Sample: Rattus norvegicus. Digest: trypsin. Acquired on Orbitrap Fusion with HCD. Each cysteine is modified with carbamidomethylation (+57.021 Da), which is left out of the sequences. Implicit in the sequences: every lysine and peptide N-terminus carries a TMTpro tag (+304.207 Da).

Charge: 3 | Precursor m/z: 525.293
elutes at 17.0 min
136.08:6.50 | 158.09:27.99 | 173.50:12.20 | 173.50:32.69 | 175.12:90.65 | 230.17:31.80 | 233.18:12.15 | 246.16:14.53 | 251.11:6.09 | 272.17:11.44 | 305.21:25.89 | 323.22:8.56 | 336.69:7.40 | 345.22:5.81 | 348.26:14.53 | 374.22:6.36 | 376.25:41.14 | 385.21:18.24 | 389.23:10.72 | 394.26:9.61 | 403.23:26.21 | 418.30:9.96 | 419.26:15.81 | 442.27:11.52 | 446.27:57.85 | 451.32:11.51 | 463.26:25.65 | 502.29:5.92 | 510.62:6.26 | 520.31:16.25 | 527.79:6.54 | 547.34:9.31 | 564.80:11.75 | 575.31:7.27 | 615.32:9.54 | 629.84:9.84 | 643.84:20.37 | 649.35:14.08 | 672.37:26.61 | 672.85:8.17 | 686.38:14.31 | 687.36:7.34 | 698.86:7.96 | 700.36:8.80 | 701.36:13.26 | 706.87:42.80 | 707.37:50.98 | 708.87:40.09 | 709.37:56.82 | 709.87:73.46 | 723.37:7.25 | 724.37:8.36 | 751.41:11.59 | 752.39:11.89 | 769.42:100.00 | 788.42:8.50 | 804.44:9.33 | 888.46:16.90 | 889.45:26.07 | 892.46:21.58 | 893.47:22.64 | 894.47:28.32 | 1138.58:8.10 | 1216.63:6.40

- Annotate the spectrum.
  y1 +R 175.12 | y3 +GL 345.22 | y4 +T 446.27 | y5 +E 575.31 | y6 +P 672.37 | y6^2 336.69 | y7 +P 769.42 | y7^2 385.21 | y8^2 +R 463.26 | y9^2 +E 527.79 | b1 +N 419.26 | b2 +T 520.31 | b3 +E 649.35 | b4^2 +R 403.23 | b7^2 +PPE 564.80 | b8^2 +T 615.32 | b9^2 +G 643.84 | y1-17 158.09 | y7-18 751.41 | y7-17 752.39 | y10-17 1138.58 | b2-18 502.29 | b4-17 788.42 | cleaved tag 305.21

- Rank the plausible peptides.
  NTERPPETGLR
ID confidence: 99%

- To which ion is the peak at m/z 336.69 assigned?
  The ion at m/z 336.69 is y6^2, corresponding to the last 6 residues (PETGLR), charge 2+.

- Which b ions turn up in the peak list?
  b1, b2, b3, b4, b7, b8 and b9.